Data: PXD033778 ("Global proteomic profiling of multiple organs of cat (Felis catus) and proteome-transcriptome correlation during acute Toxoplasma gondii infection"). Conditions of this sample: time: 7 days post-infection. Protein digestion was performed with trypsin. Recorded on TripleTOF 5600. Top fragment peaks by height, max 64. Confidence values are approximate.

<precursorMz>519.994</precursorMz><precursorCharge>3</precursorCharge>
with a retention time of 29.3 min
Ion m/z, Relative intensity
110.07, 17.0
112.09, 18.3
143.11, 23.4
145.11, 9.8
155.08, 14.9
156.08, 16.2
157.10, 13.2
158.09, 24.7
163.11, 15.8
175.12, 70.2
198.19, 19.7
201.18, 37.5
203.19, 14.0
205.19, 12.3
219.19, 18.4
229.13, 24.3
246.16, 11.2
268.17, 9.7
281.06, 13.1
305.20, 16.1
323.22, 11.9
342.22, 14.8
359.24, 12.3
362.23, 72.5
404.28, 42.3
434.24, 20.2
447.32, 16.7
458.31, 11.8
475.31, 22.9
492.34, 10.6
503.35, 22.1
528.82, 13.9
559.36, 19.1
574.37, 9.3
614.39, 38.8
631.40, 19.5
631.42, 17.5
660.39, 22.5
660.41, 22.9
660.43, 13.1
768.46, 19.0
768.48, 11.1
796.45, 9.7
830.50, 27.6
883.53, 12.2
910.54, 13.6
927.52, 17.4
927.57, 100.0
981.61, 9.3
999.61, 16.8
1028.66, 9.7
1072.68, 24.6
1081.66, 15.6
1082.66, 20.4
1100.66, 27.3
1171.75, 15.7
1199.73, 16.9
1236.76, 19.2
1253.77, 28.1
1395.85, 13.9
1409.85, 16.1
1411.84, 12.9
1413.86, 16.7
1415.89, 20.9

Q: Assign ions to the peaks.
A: 112.09 R-17 immonium | 155.08 internal PG | 158.09 y1-17 | 175.12 y1 | 229.13 y2-17 | 246.16 y2 | 268.17 internal PGL | 342.22 y3-17 | 359.24 y3 | 362.23 b1 | 447.32 a2 | 458.31 y4 | 475.31 b2 | 559.36 y5 | 614.39 b3-17 | 631.42 b3 | 660.41 y6 | 768.46 b5-17 | 830.50 y8 | 910.54 y9-17 | 927.57 y9 | 981.61 b7-18 | 999.61 b7 | 1072.68 a8 | 1082.66 b8-18 | 1100.66 b8 | 1171.75 a9 | 1199.73 b9

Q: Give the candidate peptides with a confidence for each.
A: (itraq8)-GIRPGLTTVLAR (0.99)